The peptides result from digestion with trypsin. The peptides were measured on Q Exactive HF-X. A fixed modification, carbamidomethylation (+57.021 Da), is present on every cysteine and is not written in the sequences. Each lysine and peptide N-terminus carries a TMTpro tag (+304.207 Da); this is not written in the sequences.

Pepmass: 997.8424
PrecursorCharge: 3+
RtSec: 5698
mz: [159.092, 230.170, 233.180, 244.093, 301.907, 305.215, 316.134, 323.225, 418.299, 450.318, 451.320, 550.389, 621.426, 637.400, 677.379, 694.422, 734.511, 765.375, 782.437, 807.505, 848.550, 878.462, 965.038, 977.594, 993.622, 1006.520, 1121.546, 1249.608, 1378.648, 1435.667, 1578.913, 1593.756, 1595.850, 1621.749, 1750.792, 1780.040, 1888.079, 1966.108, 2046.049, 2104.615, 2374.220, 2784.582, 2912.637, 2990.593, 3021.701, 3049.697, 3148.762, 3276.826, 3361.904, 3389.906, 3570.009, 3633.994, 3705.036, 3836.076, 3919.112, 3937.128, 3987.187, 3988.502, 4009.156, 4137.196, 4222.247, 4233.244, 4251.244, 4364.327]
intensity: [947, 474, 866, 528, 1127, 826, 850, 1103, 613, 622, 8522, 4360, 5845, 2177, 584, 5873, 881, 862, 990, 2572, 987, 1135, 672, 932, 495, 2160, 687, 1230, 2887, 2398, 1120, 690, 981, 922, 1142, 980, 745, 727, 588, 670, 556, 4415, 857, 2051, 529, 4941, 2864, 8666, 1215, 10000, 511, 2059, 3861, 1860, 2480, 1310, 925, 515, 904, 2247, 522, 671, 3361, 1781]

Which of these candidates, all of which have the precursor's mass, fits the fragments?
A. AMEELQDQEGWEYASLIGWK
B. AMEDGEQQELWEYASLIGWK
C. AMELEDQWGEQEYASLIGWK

A. b and y ions matched: 13 for A, 7 for B and 8 for C.

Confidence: 0.99
Annotation: y1 451.32, y2 637.40, y3 694.42, y4 807.51, b4 765.38, b5 878.46, b6 1006.52, b7 1121.55, b8 1249.61, b9 1378.65, b10 1435.67, b11 1621.75, b12 1750.79, y9-NH3^2+ 677.38, y11-H2O 1595.85, a11 1593.76, imm W 159.09, whole tag 305.22